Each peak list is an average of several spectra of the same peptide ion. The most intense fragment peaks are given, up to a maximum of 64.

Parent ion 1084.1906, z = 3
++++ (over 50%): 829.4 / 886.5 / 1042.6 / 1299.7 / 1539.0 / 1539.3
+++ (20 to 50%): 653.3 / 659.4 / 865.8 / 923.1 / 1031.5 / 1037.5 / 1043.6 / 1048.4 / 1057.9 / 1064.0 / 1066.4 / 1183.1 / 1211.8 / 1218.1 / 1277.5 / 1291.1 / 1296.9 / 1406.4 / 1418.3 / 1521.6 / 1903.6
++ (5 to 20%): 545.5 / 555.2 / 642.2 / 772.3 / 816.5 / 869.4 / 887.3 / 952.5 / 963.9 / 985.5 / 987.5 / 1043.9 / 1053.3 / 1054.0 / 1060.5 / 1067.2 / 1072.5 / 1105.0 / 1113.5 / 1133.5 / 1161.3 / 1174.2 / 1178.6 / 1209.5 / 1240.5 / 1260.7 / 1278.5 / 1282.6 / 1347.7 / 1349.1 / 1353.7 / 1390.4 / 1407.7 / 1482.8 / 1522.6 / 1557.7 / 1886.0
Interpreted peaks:
545.5  y4+
642.2  y5-NH3+
653.3  b6+
659.4  y5+
772.3  y6+
816.5  b7+
829.4  y7+
865.8  y17++
869.4  y8-NH3+
886.5  y8+
923.1  y18++
952.5  b17++
985.5  y9+
987.5  y19++
1042.6  y10+
1043.6  y10+ isotope
1043.9  y20++
1060.5  b9-NH3+ or b19-H2O++
1105.0  b20++
1113.5  y11+
1133.5  b21++
1161.3  y22++
1174.2  b22-H2O++
1183.1  b22++
1211.8  b23++
1218.1  y23++
1240.5  b24++
1260.7  y12+
1277.5  b11+
1278.5  b11+ isotope
1296.9  b25++
1299.7  y24++
1347.7  y13+
1349.1  y25++
1353.7  b26++
1418.3  b27++
1521.6  b13+
1522.6  b13+ isotope
1539.0  b29++
Ranked matches: {"EVDPLVYNM(+15.99)SIEDPGDISFAGVGGLNEQIR": 0.99}
Mods: oxidation on M9 | Chemical formula: C141H220N36O50S | Calculated monoisotopic mass: 3249.5500 Da | Bonds covered: 20 of 29 | Protein: Probable 26S proteasome subunit rpt4 (rpt4, O74445) | Location: 113-142

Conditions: The sample under study is from Schizosaccharomyces pombe. Fragmentation technique: CID. Expect fragment mass errors of up to 0.5 m/z.